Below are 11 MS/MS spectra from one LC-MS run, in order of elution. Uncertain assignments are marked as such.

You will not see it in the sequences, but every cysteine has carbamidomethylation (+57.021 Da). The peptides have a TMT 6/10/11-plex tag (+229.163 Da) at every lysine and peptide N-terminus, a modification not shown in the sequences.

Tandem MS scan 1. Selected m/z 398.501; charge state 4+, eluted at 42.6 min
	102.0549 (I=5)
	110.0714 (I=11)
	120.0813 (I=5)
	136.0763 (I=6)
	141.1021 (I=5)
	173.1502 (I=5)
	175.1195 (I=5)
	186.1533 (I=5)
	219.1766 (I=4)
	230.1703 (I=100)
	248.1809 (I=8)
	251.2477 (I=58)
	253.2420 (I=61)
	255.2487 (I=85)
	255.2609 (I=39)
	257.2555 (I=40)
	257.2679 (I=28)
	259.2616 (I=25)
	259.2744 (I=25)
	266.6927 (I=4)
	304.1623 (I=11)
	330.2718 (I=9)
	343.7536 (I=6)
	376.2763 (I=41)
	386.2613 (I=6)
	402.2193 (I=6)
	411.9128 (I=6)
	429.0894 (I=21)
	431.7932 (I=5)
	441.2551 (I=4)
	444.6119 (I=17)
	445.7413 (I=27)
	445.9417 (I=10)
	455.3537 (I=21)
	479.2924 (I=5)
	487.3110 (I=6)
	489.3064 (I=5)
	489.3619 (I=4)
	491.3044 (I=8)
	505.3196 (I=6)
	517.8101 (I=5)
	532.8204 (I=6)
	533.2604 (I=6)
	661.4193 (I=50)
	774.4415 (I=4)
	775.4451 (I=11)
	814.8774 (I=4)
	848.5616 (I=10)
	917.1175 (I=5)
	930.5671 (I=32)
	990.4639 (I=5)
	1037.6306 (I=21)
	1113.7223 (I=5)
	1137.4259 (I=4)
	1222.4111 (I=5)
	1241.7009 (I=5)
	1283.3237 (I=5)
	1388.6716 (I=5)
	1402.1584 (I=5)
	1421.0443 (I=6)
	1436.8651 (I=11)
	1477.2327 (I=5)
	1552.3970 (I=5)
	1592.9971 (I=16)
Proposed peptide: no confident match

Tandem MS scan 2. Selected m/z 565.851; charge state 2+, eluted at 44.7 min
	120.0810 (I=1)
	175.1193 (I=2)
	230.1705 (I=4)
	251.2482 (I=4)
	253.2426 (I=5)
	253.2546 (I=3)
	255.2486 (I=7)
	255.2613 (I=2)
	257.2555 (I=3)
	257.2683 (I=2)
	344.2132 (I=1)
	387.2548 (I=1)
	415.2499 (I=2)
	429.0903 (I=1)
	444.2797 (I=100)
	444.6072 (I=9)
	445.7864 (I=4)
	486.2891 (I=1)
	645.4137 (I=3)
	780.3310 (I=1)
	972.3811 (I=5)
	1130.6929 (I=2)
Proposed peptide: NAAPATK
P(correct): 90%
Modifications: only the fixed ones | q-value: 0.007
Peak identities:
| m/z | ion |
|---|---|
| 230.1705 | tag ion |
| 645.4137 | y4 |
| 1130.6929 | precursor |
| 415.2499 | b2 |
| 344.2132 | b1 |
| 486.2891 | b3 |
| 387.2548 | a2 |

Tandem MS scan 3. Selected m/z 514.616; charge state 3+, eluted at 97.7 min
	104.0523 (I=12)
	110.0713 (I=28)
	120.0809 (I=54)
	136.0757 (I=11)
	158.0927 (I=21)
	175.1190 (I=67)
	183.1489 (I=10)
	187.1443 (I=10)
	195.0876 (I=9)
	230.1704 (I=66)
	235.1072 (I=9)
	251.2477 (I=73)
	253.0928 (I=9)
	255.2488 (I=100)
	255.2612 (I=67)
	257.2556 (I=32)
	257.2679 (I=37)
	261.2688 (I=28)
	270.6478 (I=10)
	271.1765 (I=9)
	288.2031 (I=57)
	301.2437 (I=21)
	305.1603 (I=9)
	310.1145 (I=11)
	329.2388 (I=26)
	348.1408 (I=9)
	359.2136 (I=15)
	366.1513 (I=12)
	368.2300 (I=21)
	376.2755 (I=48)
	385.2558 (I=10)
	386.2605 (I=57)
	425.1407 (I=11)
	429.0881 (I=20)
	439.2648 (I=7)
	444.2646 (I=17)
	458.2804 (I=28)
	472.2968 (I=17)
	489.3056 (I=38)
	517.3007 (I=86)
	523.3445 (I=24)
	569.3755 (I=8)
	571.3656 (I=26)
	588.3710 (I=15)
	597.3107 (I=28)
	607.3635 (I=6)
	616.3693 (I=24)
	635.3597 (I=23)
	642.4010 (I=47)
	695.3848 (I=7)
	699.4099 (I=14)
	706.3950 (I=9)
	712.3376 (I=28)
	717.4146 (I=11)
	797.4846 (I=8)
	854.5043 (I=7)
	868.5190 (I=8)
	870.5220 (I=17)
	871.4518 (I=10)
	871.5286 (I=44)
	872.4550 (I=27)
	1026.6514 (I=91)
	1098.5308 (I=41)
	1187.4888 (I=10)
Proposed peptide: VGMVTLDGHDIR
P(correct): 99%
Modifications: only the fixed ones | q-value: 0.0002
Peak identities:
| m/z | ion |
|---|---|
| 517.3007 | b3 |
| 175.1190 | y1 |
| 230.1704 | tag ion |
| 288.2031 | y2 |
| 386.2605 | b2 |
| 489.3056 | a3 |
| 712.3376 | y6 |
| 597.3107 | y5 |
| 110.0713 | H immonium |
| 329.2388 | b1 |
| 616.3693 | b4 |
| 301.2437 | a1 |
| 158.0927 | y1-NH3 |
| 588.3710 | a4 |
| 699.4099 | b5-H2O |
| 104.0523 | M immonium |
| 717.4146 | b5 |
| 310.1145 | internal-DGH |
| 425.1407 | internal-DGHD |
| 270.6478 | y4 2+ |
| 271.1765 | y2-NH3 |

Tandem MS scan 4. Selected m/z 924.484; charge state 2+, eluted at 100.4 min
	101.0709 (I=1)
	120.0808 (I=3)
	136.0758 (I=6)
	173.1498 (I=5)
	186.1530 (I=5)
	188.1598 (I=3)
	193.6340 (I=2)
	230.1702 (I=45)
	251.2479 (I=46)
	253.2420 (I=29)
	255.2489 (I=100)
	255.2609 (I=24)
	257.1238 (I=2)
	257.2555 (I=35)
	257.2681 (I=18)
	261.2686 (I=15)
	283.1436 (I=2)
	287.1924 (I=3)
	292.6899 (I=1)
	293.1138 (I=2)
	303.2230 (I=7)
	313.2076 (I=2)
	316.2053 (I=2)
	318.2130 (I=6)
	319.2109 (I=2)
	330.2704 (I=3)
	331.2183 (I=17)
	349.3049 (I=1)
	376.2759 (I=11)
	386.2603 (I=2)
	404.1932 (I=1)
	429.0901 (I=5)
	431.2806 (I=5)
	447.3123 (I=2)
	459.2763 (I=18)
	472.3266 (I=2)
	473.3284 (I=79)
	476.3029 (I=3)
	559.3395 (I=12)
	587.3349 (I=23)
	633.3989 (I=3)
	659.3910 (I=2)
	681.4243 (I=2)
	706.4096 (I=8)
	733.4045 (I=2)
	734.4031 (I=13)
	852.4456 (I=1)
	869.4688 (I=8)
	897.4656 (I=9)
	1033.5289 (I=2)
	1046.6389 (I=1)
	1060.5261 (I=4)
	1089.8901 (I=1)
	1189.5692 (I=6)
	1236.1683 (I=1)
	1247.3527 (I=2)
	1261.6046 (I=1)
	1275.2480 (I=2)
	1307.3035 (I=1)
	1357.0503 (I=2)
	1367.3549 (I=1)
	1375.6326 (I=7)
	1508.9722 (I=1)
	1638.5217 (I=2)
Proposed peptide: TQQFYYEADPK
P(correct): 99%
Modifications: only the fixed ones | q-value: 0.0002
Peak identities:
| m/z | ion |
|---|---|
| 473.3284 | y2 |
| 230.1702 | tag ion |
| 587.3349 | b3 |
| 459.2763 | b2 |
| 331.2183 | b1 |
| 734.4031 | b4 |
| 559.3395 | a3 |
| 376.2759 | y1 |
| 897.4656 | b5 |
| 869.4688 | a5 |
| 706.4096 | a4 |
| 303.2230 | a1 |
| 1375.6326 | b9 |
| 136.0758 | Y immonium |
| 1189.5692 | b7 |
| 431.2806 | a2 |
| 1060.5261 | b6 |
| 120.0808 | F immonium |
| 659.3910 | y4 |
| 404.1932 | internal-QQF |
| 101.0709 | Q immonium |

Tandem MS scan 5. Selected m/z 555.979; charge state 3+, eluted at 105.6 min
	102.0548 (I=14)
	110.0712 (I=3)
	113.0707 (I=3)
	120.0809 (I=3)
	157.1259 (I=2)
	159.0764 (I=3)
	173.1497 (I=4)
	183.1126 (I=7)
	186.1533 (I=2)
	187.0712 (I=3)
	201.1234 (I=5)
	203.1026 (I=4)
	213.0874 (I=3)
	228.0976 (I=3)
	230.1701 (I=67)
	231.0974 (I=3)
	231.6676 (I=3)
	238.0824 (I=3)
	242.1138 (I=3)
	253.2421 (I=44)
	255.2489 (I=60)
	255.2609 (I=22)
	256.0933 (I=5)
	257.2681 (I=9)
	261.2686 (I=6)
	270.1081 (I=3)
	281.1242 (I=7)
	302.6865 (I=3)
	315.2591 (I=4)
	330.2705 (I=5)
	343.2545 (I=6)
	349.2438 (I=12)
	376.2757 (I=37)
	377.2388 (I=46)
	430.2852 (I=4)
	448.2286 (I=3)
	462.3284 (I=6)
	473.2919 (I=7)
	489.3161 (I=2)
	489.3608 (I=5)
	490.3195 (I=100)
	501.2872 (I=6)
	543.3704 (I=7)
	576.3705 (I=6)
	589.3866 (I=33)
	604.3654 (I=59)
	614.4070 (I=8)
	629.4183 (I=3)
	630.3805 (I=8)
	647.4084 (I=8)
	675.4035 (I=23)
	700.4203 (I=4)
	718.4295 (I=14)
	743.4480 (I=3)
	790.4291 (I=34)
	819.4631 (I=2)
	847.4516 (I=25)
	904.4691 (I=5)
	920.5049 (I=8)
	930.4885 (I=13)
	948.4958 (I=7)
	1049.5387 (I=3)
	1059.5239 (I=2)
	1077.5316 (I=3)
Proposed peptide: FLNADGTEVNK
P(correct): 99%
Modifications: only the fixed ones | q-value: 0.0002
Peak identities:
| m/z | ion |
|---|---|
| 490.3195 | b2 |
| 230.1701 | tag ion |
| 604.3654 | b3 |
| 377.2388 | b1 |
| 376.2757 | y1 |
| 790.4291 | b5 |
| 589.3866 | y3 |
| 847.4516 | b6 |
| 675.4035 | b4 |
| 718.4295 | y4 |
| 102.0548 | E immonium |
| 930.4885 | b7-H2O |
| 349.2438 | a1 |
| 920.5049 | a7 |
| 647.4084 | a4 |
| 948.4958 | b7 |
| 473.2919 | y2-NH3 |
| 576.3705 | a3 |
| 462.3284 | a2 |
| 203.1026 | internal-TE-CO |
| 700.4203 | y4-H2O |
| 1077.5316 | b8 |
| 231.0974 | internal-TE |
| 1049.5387 | a8 |
| 159.0764 | internal-GT |
| 213.0874 | internal-TE-H2O |
| 187.0712 | internal-AD |
| 120.0809 | F immonium |
| 1059.5239 | b8-H2O |

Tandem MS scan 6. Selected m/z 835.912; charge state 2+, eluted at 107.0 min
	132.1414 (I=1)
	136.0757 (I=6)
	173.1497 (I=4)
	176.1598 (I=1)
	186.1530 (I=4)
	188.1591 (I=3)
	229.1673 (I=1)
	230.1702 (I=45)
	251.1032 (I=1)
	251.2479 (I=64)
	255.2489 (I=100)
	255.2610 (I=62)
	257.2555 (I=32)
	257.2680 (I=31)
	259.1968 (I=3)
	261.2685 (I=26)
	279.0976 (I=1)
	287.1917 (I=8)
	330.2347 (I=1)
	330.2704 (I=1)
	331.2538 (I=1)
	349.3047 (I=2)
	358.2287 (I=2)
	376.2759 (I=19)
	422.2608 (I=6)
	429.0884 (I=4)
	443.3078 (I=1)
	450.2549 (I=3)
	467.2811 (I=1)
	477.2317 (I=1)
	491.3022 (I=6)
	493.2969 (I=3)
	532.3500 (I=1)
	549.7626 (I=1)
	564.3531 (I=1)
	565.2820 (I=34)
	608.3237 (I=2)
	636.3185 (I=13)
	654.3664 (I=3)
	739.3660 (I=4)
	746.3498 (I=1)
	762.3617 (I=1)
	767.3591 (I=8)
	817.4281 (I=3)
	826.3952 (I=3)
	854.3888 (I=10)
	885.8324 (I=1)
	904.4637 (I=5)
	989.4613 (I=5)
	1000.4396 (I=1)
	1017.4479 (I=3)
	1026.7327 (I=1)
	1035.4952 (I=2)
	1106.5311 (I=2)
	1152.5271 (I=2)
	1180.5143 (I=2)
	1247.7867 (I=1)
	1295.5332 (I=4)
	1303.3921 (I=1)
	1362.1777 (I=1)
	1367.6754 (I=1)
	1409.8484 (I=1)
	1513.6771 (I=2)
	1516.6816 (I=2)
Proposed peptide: GYDAMSYYDK
P(correct): 99%
Modifications: only the fixed ones | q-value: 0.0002
Peak identities:
| m/z | ion |
|---|---|
| 230.1702 | tag ion |
| 565.2820 | b3 |
| 376.2759 | y1 |
| 636.3185 | b4 |
| 854.3888 | b6 |
| 767.3591 | b5 |
| 287.1917 | b1 |
| 136.0757 | Y immonium |
| 491.3022 | y2 |
| 422.2608 | a2 |
| 904.4637 | y5 |
| 989.4613 | a7 |
| 1295.5332 | b9 |
| 739.3660 | a5 |
| 450.2549 | b2 |
| 259.1968 | a1 |
| 654.3664 | y3 |
| 826.3952 | a6 |
| 817.4281 | y4 |
| 1017.4479 | b7 |
| 608.3237 | a4 |
| 1106.5311 | y7 |
| 1180.5143 | b8 |
| 1152.5271 | a8 |
| 1035.4952 | y6 |

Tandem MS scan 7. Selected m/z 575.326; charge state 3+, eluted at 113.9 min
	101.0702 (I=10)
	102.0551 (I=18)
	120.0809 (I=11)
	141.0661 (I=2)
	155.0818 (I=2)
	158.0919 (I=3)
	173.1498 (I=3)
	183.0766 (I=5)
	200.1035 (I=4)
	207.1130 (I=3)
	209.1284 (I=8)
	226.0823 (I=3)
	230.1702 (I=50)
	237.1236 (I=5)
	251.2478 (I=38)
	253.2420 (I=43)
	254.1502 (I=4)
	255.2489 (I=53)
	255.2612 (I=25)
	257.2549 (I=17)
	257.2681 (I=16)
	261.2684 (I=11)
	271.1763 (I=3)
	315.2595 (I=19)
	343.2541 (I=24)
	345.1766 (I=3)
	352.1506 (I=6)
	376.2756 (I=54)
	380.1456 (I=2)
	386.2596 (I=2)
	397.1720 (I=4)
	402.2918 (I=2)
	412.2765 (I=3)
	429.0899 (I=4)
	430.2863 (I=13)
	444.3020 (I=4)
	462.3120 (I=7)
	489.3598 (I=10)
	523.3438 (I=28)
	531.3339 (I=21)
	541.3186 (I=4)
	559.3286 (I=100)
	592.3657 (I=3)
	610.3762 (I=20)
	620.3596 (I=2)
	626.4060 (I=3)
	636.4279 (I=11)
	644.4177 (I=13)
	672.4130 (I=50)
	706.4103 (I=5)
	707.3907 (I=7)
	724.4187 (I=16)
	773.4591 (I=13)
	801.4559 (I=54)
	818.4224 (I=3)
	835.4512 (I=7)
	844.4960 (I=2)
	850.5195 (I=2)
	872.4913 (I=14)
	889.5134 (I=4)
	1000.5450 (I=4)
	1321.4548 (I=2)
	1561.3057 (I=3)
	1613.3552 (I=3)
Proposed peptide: LSEIEAQNSFK
P(correct): 99%
Modifications: only the fixed ones | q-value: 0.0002
Peak identities:
| m/z | ion |
|---|---|
| 559.3286 | b3 |
| 376.2756 | y1 |
| 801.4559 | b5 |
| 230.1702 | tag ion |
| 672.4130 | b4 |
| 523.3438 | y2 |
| 343.2541 | b1 |
| 531.3339 | a3 |
| 610.3762 | y3 |
| 315.2595 | a1 |
| 102.0551 | E immonium |
| 724.4187 | y4 |
| 872.4913 | b6 |
| 773.4591 | a5 |
| 430.2863 | b2 |
| 644.4177 | a4 |
| 120.0809 | F immonium |
| 101.0702 | Q immonium |
| 835.4512 | y5-NH3 |
| 707.3907 | y4-NH3 |
| 706.4103 | y4-H2O |
| 541.3186 | b3-H2O |
| 200.1035 | internal-AQ |
| 1000.5450 | b7 |
| 592.3657 | y3-H2O |
| 412.2765 | b2-H2O |
| 402.2918 | a2 |
| 844.4960 | a6 |

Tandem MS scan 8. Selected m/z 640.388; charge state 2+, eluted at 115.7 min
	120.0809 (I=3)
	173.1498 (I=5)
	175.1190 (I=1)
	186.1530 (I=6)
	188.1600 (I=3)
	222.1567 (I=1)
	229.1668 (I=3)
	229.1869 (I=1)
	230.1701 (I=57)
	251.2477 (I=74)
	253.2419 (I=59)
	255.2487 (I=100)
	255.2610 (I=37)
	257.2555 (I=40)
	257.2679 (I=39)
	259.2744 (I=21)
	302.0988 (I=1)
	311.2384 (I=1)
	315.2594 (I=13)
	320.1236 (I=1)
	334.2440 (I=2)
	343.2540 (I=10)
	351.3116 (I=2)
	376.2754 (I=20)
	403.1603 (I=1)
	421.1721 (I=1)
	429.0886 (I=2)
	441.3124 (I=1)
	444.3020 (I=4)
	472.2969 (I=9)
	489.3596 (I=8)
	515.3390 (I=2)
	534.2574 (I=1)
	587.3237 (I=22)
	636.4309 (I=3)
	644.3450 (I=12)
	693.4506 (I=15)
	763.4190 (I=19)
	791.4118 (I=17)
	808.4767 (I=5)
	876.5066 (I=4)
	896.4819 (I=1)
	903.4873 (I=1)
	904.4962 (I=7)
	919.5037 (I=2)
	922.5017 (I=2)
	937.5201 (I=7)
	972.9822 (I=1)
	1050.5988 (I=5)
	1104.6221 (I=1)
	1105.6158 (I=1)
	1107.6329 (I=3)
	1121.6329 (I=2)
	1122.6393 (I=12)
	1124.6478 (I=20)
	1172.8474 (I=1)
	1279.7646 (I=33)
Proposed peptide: LEDGFIK
P(correct): 95%
Modifications: only the fixed ones | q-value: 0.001
Peak identities:
| m/z | ion |
|---|---|
| 230.1701 | tag ion |
| 1279.7646 | precursor |
| 587.3237 | b3 |
| 376.2754 | y1 |
| 763.4190 | a5 |
| 791.4118 | b5 |
| 693.4506 | y4 |
| 315.2594 | a1 |
| 644.3450 | b4 |
| 343.2540 | b1 |
| 472.2969 | b2 |
| 489.3596 | y2 |
| 904.4962 | b6 |
| 937.5201 | y6 |
| 808.4767 | y5 |
| 444.3020 | a2 |
| 876.5066 | a6 |
| 120.0809 | F immonium |
| 636.4309 | y3 |
| 919.5037 | y6-H2O |
| 302.0988 | internal-EDG |
| 320.1236 | internal-DGF |

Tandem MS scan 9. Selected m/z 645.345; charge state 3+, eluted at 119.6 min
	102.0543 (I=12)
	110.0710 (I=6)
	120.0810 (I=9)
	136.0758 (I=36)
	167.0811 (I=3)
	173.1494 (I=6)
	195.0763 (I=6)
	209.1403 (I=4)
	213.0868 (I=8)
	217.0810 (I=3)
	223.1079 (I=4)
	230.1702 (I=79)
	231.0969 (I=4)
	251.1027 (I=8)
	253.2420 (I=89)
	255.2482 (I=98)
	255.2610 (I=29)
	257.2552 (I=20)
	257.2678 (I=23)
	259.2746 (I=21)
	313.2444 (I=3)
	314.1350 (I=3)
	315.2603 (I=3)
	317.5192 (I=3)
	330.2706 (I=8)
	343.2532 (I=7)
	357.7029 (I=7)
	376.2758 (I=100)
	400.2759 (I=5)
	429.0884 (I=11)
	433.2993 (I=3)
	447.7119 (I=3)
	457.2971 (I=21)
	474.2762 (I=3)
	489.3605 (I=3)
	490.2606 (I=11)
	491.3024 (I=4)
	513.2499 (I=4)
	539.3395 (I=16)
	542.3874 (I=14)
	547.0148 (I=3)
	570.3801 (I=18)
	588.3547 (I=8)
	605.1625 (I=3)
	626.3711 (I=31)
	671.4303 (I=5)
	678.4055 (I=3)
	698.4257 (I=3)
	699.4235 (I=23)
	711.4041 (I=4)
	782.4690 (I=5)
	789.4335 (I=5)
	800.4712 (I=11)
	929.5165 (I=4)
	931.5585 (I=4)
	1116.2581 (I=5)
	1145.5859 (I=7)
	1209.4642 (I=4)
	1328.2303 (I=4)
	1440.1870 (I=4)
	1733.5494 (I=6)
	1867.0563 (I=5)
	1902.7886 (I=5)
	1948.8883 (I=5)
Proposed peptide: LGGLETETDYSYK
P(correct): 99%
Modifications: only the fixed ones | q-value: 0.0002
Peak identities:
| m/z | ion |
|---|---|
| 376.2758 | y1 |
| 230.1702 | tag ion |
| 136.0758 | Y immonium |
| 626.3711 | y3 |
| 699.4235 | b5 |
| 457.2971 | b3 |
| 570.3801 | b4 |
| 539.3395 | y2 |
| 542.3874 | a4 |
| 102.0543 | E immonium |
| 800.4712 | b6 |
| 343.2532 | b1 |
| 1145.5859 | b9 |
| 789.4335 | y4 |
| 671.4303 | a5 |
| 400.2759 | b2 |
| 929.5165 | b7 |
| 315.2603 | a1 |

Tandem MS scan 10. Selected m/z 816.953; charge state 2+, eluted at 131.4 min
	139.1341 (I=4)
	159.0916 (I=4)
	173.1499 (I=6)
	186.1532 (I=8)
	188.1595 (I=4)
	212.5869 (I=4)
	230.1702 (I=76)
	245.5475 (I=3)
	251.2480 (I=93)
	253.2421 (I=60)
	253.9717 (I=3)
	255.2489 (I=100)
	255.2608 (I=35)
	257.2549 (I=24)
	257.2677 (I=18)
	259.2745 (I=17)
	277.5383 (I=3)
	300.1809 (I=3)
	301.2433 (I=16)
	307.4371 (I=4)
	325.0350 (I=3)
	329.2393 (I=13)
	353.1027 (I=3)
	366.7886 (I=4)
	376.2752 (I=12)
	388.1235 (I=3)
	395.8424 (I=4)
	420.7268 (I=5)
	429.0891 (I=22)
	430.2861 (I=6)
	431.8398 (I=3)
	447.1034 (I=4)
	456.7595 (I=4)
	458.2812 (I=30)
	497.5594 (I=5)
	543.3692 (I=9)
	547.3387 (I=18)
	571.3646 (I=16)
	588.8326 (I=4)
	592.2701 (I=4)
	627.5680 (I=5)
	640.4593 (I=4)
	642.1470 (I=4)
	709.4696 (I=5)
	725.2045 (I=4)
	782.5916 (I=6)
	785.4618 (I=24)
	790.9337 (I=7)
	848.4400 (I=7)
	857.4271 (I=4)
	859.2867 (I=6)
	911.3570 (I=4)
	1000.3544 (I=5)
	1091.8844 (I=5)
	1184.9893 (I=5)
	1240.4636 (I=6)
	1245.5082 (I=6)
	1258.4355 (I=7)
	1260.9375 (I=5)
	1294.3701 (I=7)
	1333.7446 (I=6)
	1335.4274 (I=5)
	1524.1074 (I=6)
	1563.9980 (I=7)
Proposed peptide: VELVDWDGNK
P(correct): 70%
Peak identities:
| m/z | ion |
|---|---|
| 230.1702 | tag ion |
| 458.2812 | b2 |
| 785.4618 | b5 |
| 547.3387 | y3 |
| 571.3646 | b3 |
| 301.2433 | a1 |
| 329.2393 | b1 |
| 376.2752 | y1 |
| 543.3692 | a3 |
| 848.4400 | y5 |
| 430.2861 | a2 |
| 159.0916 | W immonium |

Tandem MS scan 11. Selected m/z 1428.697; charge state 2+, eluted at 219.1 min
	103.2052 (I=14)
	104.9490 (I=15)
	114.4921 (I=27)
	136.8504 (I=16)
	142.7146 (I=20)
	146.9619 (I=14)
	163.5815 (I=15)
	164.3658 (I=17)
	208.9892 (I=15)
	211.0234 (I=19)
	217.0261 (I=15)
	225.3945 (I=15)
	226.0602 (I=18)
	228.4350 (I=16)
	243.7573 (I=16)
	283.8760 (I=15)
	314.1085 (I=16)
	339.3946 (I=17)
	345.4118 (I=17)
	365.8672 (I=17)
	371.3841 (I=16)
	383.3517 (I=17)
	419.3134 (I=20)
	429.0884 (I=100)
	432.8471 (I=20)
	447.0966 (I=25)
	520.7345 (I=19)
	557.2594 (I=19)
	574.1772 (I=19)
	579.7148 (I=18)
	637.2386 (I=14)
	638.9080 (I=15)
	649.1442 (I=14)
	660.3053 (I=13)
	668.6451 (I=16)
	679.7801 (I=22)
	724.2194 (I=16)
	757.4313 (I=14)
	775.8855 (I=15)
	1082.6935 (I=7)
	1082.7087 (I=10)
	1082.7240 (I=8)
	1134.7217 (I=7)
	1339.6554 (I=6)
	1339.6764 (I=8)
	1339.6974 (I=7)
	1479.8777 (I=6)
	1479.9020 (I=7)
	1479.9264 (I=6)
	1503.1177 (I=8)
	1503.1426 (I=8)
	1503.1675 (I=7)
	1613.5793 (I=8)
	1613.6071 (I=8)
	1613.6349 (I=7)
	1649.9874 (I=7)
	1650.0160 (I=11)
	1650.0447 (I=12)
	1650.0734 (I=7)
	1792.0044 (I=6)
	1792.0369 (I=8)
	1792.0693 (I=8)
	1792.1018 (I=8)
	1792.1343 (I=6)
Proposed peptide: no peptide assigned

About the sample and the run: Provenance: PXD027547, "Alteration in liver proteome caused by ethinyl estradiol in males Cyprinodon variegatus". Species sampled: Cyprinodon variegatus. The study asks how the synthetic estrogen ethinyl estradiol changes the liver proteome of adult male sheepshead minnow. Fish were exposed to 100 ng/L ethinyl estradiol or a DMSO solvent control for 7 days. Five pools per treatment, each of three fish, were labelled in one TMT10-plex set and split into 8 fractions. Sample details: run type: fraction series; material: liver; sex: male; TMT mix: 5 ethinyl estradiol 100 ng/L pools and 5 solvent control (DMSO) pools; time: 7 days exposure. Protein cleavage by trypsin. Recorded on LTQ Orbitrap Elite.